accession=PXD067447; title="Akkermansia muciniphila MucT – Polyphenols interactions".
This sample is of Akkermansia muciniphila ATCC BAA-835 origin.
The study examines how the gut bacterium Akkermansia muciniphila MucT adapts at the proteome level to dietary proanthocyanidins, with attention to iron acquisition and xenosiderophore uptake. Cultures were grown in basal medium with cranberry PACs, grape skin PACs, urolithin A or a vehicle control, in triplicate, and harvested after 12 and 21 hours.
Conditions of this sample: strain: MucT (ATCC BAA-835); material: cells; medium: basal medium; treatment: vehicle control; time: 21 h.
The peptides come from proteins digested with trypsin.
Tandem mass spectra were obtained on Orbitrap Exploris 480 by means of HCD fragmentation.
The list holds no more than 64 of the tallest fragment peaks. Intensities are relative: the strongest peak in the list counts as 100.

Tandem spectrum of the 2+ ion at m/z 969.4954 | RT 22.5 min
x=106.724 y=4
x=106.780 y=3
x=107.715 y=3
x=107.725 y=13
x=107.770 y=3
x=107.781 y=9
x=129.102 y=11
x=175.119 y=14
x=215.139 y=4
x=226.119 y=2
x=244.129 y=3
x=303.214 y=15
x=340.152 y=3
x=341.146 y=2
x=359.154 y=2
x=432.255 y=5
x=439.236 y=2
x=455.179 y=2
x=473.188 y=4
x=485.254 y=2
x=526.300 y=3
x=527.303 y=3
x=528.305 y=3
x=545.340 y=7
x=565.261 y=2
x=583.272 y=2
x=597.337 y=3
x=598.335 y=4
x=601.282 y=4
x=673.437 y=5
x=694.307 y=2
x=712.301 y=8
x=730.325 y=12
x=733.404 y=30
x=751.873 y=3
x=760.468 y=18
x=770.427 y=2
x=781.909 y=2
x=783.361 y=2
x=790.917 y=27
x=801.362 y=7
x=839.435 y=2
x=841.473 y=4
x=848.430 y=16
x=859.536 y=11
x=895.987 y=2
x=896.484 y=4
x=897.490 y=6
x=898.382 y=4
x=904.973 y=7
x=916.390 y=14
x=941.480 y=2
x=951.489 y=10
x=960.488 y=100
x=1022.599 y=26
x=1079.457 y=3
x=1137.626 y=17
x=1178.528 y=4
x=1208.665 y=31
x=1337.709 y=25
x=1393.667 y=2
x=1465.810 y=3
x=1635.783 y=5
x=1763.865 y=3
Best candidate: ELDDKEADYVSKLEKR
ID confidence: confident
Calculated monoisotopic mass: 1936.9742 Da; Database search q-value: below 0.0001
Peak assignments: 175.119 (y1) | 215.139 (a2) | 244.129 (int. DK) | 303.214 (y2) | 340.152 (b3-H2O) | 359.154 (int. DDK) | 432.255 (y3) | 455.179 (b4-H2O) | 473.188 (b4) | 545.340 (y4) | 583.272 (b5-H2O) | 601.282 (b5) | 673.437 (y5) | 730.325 (b6) | 733.404 (y12++) | 760.468 (y6) | 781.909 (y13-H2O++) | 790.917 (y13++) | 801.362 (b7) | 848.430 (y14++) | 859.536 (y7) | 898.382 (b8-H2O) | 904.973 (y15++) | 916.390 (b8) | 960.488 (prec-H2O++) | 1022.599 (y8) | 1079.457 (b9) | 1137.626 (y9) | 1178.528 (b10) | 1208.665 (y10) | 1337.709 (y11) | 1465.810 (y12) | 1635.783 (b14) | 1763.865 (b15)